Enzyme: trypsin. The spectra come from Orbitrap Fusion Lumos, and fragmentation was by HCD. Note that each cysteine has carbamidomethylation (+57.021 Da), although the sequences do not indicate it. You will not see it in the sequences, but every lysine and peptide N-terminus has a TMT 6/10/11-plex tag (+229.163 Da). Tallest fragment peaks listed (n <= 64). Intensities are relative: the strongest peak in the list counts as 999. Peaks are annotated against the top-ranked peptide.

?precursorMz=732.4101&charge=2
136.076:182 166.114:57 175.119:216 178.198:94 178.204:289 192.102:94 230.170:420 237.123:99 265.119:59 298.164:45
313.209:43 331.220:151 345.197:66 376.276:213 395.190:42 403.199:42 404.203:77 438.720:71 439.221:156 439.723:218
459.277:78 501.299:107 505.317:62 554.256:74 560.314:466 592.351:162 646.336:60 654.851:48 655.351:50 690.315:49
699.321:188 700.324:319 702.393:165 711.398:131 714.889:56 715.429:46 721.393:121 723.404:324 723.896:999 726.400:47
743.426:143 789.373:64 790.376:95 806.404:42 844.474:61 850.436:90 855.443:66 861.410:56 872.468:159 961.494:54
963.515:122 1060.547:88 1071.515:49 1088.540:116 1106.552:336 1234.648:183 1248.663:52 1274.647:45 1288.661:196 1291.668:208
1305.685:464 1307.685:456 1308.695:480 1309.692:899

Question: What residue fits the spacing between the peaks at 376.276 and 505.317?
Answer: The gap equals 129.041 and corresponds to glutamate (E), which has a residue mass of 129.043.

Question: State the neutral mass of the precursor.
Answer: 1462.806 Da, the result of (m/z minus 1.00728) times 2.

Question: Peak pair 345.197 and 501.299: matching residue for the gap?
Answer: The gap amounts to 156.102; the matching residue is arginine (R) at residue mass 156.101.

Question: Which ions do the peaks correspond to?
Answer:
376.28 y1 +K
505.32 y2 +E
592.35 y3 +S
721.39 y4 +E
850.44 y5 +E
963.52 y6 +L
560.31 y7 2+ +R
345.20 b1 +D
501.30 b2 +R
743.43 b4 +LE
872.47 b5 +E
1088.54 b7 +SE
726.40 b4-NH3
855.44 b5-NH3
1071.52 b7-NH3
715.43 a4
844.47 a5
1060.55 a7
723.40 p-H2O 2+
723.90 p-NH3 2+
230.17 whole tag

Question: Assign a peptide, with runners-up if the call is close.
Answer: DRLEESEK (very high, 99%)

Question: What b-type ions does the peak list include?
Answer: b1, b2, b4, b5 and b7.